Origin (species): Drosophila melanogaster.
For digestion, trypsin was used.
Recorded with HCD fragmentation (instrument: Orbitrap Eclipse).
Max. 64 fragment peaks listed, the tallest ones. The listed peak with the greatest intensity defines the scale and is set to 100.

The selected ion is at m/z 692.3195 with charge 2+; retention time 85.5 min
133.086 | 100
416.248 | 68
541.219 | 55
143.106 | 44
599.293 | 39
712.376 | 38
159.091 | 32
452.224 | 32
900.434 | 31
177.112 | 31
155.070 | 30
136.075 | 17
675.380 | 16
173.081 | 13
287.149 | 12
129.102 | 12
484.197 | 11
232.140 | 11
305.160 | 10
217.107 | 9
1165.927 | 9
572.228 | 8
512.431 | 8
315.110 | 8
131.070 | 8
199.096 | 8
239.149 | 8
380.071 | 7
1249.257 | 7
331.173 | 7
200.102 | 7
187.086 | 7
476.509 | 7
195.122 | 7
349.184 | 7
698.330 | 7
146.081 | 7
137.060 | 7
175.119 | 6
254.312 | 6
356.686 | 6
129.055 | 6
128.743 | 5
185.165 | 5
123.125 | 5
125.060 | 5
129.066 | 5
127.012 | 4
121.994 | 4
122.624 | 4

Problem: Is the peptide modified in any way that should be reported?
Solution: Yes, it is modified: cyclisation to pyroglutamate on the N-terminus.

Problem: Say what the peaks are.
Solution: 541.219 b4 | 599.293 y5 | 712.376 y6 | 159.091 imm W | 452.224 y4 | 900.434 y8 | 136.075 imm Y | 484.197 b3 | 232.140 y2 | 175.119 y1

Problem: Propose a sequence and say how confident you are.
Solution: [-17.0265]-QWWGMLFGYGR
Probability correct: 99%
Other possibilities: none found

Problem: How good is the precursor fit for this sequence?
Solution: The error is +1.0 ppm, given a calculated m/z of 692.3188.

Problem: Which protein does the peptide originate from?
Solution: Protein valois (vls, Q9VIP8), residues 75 to 85 (shared; other genes: 1).

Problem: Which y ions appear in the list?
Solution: y1, y2, y4, y5, y6 and y8.